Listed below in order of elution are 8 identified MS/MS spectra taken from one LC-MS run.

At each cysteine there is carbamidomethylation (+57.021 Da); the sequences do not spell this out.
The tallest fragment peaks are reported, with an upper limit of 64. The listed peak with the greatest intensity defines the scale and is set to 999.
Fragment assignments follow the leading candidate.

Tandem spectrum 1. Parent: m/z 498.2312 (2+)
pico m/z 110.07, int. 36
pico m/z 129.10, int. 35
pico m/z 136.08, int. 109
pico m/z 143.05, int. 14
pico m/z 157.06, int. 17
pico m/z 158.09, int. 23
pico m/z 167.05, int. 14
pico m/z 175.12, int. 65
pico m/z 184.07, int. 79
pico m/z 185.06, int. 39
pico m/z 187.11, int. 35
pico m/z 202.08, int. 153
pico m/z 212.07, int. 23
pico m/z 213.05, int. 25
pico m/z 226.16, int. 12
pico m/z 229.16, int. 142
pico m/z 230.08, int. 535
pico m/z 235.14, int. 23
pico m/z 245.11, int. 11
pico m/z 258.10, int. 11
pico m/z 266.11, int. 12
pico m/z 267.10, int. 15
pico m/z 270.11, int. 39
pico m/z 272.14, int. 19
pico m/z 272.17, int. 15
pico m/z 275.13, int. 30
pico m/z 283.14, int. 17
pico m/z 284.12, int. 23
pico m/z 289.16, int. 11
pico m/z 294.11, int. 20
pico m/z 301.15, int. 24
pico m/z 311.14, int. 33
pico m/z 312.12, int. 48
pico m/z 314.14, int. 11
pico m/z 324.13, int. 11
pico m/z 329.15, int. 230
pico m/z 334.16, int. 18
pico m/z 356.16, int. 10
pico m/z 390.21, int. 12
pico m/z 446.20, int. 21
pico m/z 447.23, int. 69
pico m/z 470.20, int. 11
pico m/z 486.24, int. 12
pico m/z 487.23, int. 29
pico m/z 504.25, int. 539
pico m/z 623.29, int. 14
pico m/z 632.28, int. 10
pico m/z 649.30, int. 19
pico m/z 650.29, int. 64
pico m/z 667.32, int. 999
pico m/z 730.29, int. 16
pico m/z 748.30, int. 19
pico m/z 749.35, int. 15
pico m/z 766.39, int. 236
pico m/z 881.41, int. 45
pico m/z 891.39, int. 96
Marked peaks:
* 136.08 = immonium Y
* 158.09 = y1-17
* 175.12 = y1
* 202.08 = a2
* 212.07 = b2-18
* 213.05 = b2-17
* 230.08 = b2
* 272.14 = y2-17
* 289.16 = y2
* 301.15 = a3
* 311.14 = b3-18
* 312.12 = b3-17
* 329.15 = b3
* 334.16 = y6^2+
* 390.21 = y3
* 447.23 = y4
* 486.24 = y5-18
* 487.23 = y5-17
* 504.25 = y5
* 649.30 = y6-18
* 650.29 = y6-17
* 667.32 = y6
* 766.39 = y7
* 881.41 = y8
First choice: NDVYGGTNR
Confidence: 99%
Competing matches: none close
Modifications: none | Cleavages seen: 8 of 8 | From protein: Cystathionine gamma-lyase (cth, F1QPF7) | Measured neutral mass: 994.448 Da

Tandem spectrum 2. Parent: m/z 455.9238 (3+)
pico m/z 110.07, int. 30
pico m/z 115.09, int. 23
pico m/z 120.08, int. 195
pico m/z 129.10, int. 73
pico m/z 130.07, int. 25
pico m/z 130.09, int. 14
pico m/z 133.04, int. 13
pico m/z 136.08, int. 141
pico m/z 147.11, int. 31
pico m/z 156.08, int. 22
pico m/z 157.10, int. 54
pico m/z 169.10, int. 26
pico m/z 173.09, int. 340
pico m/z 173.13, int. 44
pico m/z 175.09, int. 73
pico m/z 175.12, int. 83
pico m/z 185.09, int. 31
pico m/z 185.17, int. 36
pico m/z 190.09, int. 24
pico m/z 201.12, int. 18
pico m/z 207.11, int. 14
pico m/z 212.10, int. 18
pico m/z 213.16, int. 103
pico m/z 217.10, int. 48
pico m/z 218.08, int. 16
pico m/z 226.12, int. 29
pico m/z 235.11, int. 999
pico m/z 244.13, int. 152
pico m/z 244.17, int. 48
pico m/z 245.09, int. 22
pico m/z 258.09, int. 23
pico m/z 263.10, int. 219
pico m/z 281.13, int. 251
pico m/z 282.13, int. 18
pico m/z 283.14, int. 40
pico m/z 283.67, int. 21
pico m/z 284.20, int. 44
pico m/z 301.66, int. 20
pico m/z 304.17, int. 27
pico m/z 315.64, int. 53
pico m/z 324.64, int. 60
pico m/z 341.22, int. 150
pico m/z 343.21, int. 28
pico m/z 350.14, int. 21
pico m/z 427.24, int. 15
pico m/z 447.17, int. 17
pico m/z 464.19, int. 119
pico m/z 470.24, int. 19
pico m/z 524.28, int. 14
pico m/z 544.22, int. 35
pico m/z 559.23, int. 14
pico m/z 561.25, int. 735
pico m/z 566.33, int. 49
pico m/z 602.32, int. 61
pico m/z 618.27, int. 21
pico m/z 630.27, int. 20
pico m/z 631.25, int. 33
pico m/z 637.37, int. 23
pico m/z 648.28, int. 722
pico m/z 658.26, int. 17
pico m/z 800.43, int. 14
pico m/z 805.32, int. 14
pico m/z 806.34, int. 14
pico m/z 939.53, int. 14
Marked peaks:
* 129.10 = y1-18
* 130.09 = y1-17
* 136.08 = immonium Y
* 147.11 = y1
* 157.10 = a2
* 185.09 = b2
* 244.17 = y2
* 281.13 = b3-18
* 283.67 = y5^2+
* 341.22 = y3
* 524.28 = b5
* 566.33 = y5
* 637.37 = b6
* 800.43 = b7
* 939.53 = y8
First choice: SPNKPLYPQPPK
Confidence: 95%
Competing matches: none close
Modifications: none | Cleavages seen: 8 of 11 | From protein: transketolase (tktb, Q6PHI8) | Measured neutral mass: 1364.750 Da

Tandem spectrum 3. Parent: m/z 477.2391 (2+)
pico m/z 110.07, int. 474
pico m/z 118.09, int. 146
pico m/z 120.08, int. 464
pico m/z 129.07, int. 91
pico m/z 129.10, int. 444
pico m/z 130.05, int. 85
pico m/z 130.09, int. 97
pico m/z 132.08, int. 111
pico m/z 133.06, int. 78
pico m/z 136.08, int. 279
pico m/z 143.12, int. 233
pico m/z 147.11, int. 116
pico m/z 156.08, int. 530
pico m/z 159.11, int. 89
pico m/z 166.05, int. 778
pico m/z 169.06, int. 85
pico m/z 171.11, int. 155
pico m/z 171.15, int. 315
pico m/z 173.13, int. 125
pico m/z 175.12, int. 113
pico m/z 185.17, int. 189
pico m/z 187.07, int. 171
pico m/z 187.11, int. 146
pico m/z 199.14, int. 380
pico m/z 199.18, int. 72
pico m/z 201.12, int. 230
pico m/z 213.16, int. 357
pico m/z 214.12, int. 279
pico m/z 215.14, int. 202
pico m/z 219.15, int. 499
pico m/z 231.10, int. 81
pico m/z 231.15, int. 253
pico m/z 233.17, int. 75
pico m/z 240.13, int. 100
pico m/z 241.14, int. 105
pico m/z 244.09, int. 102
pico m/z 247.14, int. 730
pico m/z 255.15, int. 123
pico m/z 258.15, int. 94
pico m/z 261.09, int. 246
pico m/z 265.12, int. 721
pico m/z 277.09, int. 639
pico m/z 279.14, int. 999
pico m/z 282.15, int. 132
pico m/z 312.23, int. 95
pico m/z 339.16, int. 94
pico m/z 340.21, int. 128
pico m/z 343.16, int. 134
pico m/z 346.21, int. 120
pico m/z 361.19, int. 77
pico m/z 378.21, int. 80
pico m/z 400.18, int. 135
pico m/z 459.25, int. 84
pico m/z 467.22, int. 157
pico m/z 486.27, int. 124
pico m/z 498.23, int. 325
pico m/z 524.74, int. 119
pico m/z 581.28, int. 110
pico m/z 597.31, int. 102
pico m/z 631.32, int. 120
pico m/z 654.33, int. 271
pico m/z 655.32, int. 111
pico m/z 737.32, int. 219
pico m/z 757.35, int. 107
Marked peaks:
* 110.07 = immonium H
* 156.08 = y1
* 169.06 = b2-18
* 187.07 = b2
* 255.15 = y2
* 282.15 = b3-18
* 339.16 = b4-18
* 498.23 = y4
* 597.31 = y5
* 654.33 = y6
First choice: EGLGVNEVH
Confidence: 99%
Competing matches: none close
Modifications: none | Cleavages seen: 6 of 8 | Measured neutral mass: 952.464 Da

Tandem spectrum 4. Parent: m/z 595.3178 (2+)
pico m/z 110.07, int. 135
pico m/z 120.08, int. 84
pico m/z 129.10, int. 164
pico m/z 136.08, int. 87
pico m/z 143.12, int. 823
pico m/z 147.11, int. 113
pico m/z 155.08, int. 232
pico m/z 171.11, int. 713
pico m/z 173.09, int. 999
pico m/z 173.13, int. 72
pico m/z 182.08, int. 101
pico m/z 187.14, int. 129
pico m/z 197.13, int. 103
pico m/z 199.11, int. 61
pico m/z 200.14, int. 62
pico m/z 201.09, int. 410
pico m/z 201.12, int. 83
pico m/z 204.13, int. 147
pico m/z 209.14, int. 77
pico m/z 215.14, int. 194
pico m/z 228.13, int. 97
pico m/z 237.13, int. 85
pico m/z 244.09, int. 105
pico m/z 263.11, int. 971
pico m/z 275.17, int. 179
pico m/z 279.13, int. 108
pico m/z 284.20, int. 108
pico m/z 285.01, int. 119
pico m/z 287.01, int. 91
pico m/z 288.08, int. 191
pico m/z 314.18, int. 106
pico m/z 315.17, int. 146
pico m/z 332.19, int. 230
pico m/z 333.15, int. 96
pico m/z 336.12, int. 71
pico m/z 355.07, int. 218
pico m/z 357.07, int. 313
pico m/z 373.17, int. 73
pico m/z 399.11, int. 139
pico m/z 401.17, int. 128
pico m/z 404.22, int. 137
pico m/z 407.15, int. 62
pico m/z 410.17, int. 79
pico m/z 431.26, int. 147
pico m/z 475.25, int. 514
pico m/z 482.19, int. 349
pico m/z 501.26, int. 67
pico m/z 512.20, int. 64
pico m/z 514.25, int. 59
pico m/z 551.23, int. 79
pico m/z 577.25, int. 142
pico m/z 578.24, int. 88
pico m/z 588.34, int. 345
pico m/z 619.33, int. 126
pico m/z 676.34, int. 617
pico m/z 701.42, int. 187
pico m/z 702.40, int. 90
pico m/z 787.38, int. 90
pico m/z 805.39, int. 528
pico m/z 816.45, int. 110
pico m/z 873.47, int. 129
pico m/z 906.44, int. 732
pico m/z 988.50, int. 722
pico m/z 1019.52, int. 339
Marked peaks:
* 129.10 = y1-18
* 143.12 = a2
* 147.11 = y1
* 171.11 = b2
* 204.13 = y2
* 244.09 = EGG internal
* 284.20 = b3
* 314.18 = y3-18
* 315.17 = y3-17
* 332.19 = y3
* 431.26 = y4
* 501.26 = y10-18^2+
* 619.33 = y6
* 676.34 = y7
* 787.38 = y8-18
* 805.39 = y8
* 906.44 = y9
* 1019.52 = y10
First choice: AVLTEGGMVQGK
Confidence: 99%
Competing matches: none close
Modifications: none | Cleavages seen: 9 of 11 | Measured neutral mass: 1188.621 Da

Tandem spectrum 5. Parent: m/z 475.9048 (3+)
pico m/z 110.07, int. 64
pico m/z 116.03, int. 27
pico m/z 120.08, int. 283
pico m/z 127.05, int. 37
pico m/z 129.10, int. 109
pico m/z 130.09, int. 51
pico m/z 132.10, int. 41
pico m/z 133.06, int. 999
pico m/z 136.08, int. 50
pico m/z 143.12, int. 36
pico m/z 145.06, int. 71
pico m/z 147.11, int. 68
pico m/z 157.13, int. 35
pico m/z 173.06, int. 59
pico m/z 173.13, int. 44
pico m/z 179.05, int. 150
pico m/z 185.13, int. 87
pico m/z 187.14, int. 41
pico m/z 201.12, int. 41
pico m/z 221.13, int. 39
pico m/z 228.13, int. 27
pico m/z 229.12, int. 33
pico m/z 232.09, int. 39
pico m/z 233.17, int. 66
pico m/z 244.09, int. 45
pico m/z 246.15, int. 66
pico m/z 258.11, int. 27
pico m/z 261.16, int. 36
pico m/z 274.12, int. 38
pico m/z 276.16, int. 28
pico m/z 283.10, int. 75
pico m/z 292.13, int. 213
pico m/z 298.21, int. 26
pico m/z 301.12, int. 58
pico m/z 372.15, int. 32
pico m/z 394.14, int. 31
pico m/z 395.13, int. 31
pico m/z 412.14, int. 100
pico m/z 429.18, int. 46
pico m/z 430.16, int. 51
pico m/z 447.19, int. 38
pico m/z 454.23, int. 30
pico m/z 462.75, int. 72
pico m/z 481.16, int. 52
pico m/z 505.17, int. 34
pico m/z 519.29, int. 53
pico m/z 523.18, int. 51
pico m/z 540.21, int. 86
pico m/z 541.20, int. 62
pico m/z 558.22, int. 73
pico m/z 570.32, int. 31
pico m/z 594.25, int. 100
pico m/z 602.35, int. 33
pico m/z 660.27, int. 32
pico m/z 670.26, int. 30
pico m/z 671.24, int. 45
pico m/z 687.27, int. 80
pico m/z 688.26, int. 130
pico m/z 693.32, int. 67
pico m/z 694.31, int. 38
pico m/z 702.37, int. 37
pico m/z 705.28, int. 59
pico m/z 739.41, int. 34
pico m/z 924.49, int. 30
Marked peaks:
* 110.07 = immonium H
* 132.10 = y1
* 145.06 = a2
* 173.06 = b2
* 454.23 = y9-17^2+
* 462.75 = y9^2+
* 519.29 = y10^2+
* 602.35 = y6
* 739.41 = y7
* 924.49 = y9
First choice: DGDTLGQHGIKDGL
Confidence: 85%
Competing matches: other (15%)
Modifications: none | Cleavages seen: 6 of 13 | From protein: Ubiquilin-4 (ubqln4, Q4G000) | Measured neutral mass: 1424.693 Da

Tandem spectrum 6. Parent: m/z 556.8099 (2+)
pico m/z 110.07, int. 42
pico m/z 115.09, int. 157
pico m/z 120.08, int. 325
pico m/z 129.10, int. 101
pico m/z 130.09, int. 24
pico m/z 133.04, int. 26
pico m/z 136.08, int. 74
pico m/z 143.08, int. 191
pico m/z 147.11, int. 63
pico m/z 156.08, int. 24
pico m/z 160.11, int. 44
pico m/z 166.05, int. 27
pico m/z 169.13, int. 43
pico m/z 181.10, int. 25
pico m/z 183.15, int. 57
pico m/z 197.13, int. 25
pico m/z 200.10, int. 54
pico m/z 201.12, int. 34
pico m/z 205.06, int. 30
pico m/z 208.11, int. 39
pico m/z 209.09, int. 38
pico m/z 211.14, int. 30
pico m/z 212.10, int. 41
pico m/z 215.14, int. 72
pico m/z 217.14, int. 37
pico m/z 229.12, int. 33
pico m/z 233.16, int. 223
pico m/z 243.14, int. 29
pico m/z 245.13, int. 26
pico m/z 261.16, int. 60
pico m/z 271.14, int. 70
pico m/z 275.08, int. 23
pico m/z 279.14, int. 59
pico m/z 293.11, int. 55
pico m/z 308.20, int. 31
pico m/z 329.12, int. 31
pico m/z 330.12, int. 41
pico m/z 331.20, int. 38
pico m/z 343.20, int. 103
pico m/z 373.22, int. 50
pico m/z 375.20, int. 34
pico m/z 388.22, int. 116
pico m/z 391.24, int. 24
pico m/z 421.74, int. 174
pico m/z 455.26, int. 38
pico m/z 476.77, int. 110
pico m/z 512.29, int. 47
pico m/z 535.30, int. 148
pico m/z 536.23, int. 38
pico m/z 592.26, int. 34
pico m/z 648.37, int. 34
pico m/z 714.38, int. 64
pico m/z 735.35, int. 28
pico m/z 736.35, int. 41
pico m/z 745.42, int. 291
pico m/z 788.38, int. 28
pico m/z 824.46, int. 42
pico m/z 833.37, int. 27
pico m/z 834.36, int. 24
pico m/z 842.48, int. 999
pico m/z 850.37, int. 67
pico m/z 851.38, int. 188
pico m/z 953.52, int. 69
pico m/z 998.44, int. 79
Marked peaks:
* 115.09 = a2
* 120.08 = immonium F
* 129.10 = y1-18
* 130.09 = y1-17
* 143.08 = b2
* 147.11 = y1
* 183.15 = PI-28 internal
* 200.10 = AQ internal
* 211.14 = PI internal
* 233.16 = IF-28 internal
* 243.14 = a3
* 261.16 = IF internal
* 271.14 = b3
* 308.20 = PPI internal
* 331.20 = y3
* 373.22 = y7^2+
* 388.22 = y4
* 421.74 = y8^2+
* 455.26 = PPIF internal
* 476.77 = y9-18^2+
* 512.29 = y10-18^2+
* 648.37 = y6
* 745.42 = y7
* 824.46 = y8-18
* 842.48 = y8
* 953.52 = y9-17
First choice: AAQPPIFGPSK
Confidence: 99%
Competing matches: none close
Modifications: none | Cleavages seen: 7 of 10 | From protein: Fumarylacetoacetase isoform X1 (fah, A0AC58FY41) | Measured neutral mass: 1111.605 Da

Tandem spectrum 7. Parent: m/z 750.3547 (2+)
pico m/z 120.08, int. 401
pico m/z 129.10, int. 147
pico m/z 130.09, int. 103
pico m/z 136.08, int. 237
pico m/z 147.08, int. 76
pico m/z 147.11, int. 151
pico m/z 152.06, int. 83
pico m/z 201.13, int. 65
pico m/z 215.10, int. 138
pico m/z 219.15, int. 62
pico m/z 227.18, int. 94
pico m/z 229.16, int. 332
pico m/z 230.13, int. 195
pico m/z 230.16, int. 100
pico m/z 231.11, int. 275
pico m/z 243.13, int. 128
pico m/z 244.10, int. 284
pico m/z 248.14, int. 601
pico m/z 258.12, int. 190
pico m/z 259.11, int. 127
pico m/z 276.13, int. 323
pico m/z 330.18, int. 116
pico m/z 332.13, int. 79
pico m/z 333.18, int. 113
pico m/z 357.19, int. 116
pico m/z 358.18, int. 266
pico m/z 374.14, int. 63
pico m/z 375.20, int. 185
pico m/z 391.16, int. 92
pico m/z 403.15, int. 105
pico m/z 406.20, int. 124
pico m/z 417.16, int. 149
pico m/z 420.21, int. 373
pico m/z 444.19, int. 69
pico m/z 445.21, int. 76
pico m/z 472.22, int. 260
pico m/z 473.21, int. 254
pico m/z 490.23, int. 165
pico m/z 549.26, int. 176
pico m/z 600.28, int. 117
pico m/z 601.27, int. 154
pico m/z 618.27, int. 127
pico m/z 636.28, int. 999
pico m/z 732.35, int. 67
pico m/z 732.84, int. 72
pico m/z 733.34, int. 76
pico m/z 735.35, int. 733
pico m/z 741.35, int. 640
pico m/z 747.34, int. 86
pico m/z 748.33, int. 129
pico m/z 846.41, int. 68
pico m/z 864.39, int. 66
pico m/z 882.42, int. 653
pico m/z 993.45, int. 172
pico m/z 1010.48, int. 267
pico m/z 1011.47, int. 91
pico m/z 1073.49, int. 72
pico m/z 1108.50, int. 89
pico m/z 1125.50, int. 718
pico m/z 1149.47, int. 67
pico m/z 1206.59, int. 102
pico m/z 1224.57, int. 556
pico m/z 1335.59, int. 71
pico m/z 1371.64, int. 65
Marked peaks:
* 120.08 = immonium F
* 129.10 = y1-18
* 130.09 = y1-17
* 147.11 = y1
* 215.10 = VD internal
* 244.10 = DQ internal
* 248.14 = a2
* 258.12 = b2-18
* 259.11 = b2-17
* 276.13 = b2
* 333.18 = y3
* 357.19 = b3-18
* 358.18 = b3-17
* 375.20 = b3
* 391.16 = DQF internal
* 420.21 = y4
* 472.22 = b4-18
* 473.21 = b4-17
* 490.23 = b4
* 549.26 = y5
* 600.28 = b5-18
* 601.27 = b5-17
* 618.27 = y6-18
* 636.28 = y6
* 735.35 = y7
* 741.35 = precursor-18^2+
* 747.34 = b6-18
* 748.33 = b6-17
* 846.41 = b7-18
* 864.39 = y8-18
* 882.42 = y8
* 993.45 = y9-17
* 1010.48 = y9
* 1108.50 = y10-17
* 1125.50 = y10
* 1206.59 = y11-18
* 1224.57 = b11
* 1335.59 = b12-18
* 1371.64 = y12
First choice: QFVDQFVSESGEK
Confidence: 99%
Competing matches: none close
Modifications: none | Cleavages seen: 12 of 12 | From protein: Harmonin isoform X1 (ush1c, A0AC58IVI5) | Measured neutral mass: 1498.695 Da

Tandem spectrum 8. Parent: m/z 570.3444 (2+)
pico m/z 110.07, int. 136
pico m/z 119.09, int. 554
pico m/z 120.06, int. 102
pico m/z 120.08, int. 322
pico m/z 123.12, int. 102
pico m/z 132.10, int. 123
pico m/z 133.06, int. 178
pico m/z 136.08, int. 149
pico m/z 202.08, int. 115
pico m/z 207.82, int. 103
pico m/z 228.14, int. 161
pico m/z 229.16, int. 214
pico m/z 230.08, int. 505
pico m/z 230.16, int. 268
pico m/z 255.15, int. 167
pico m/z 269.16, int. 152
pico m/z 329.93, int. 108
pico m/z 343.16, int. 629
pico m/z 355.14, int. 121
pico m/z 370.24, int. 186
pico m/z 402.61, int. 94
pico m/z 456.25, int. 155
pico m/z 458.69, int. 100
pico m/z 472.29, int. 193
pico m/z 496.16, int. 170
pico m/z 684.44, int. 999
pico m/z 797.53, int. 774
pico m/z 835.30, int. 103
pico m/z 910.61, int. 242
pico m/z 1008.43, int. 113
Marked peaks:
* 202.08 = a2
* 230.08 = b2
* 255.15 = y2-17
* 343.16 = b3
* 456.25 = b4
* 472.29 = y4
* 684.44 = y6
* 797.53 = y7
* 910.61 = y8
First choice: NDLLIVLSPR
Confidence: 85%
Competing matches: other (15%)
Modifications: none | Cleavages seen: 4 of 9 | Measured neutral mass: 1138.674 Da

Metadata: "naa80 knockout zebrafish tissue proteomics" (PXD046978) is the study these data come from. The analysed material came from Danio rerio. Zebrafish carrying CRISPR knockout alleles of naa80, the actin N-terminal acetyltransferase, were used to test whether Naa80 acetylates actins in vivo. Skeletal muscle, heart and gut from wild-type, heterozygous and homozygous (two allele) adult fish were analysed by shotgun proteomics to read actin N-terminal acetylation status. Conditions of this sample: material: gut; genotype: wild type. Enzyme used for proteolysis: trypsin. Spectra were acquired by HCD fragmentation; the instrument was Orbitrap Exploris 480.